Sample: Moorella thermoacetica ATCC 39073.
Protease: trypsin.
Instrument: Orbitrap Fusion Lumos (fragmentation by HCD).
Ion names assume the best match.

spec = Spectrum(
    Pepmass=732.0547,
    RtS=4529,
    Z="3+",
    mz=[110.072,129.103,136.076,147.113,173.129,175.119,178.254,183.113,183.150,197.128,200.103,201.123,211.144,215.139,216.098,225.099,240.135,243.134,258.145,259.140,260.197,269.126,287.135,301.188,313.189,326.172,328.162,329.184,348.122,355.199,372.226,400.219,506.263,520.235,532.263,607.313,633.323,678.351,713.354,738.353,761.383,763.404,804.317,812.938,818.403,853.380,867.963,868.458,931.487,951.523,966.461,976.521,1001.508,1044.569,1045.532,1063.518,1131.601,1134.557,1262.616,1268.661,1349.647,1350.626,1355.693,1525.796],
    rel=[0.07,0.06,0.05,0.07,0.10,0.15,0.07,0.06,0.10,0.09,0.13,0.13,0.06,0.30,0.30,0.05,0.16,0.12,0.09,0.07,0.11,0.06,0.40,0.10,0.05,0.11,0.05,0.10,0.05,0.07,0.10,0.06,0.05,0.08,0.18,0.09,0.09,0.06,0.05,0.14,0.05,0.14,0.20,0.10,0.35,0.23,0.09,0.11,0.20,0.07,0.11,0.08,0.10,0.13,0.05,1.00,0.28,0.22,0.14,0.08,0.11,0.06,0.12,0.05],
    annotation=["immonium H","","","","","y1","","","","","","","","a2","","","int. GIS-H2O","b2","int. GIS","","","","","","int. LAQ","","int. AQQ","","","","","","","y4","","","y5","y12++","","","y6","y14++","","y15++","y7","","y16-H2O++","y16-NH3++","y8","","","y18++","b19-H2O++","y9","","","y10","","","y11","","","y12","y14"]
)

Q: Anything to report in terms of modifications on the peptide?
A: Nope.

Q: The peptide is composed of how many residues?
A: It has 20 residues.

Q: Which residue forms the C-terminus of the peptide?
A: Arginine, i.e. R.

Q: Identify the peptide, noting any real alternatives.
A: ELAQQVGISHSLIGQIETDR, probability 99%

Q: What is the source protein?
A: Transcriptional regulator, XRE family (Moth_1627, Q2RI10), residues 157 to 176 (not unique: other genes encoding it, 1).